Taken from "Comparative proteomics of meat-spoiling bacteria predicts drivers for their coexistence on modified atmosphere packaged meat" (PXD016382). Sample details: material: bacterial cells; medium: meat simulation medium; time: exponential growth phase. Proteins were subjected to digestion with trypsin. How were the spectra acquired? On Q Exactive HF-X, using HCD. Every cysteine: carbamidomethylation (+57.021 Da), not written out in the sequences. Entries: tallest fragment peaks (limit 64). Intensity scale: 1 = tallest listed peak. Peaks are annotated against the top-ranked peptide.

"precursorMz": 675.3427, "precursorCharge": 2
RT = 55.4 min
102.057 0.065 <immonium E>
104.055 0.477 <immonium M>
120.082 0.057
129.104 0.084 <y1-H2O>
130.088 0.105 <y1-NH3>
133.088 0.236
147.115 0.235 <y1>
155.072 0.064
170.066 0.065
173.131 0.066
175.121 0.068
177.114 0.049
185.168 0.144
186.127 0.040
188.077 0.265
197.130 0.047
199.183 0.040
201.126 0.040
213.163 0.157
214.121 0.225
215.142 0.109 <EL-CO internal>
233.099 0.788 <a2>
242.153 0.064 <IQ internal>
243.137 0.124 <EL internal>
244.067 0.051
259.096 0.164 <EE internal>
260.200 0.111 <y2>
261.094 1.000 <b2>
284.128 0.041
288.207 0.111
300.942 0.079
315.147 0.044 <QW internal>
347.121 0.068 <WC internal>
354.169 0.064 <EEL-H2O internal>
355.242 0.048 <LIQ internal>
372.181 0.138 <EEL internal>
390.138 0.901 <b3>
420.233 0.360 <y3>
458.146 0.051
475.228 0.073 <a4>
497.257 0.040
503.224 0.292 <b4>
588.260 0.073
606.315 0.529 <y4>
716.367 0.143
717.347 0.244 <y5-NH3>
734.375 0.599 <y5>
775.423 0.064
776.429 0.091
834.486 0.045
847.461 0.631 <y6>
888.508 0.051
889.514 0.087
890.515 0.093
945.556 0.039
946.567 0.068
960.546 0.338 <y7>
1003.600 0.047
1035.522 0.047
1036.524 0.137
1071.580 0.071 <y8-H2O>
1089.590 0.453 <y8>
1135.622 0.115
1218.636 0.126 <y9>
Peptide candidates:
- MEELIQWCIK (confidence 0.99)
Formula: C60H96N14O17S2
Theoretical neutral mass: 1348.6519 Da
Cleavages seen: 9 of 9
Protein: Mini-ribonuclease 3 (mrnC, A0A2R7ZQV2)
Species: Carnobacterium divergens
Precursor neutral mass: 1348.671 Da
Order not shown by the fragments: none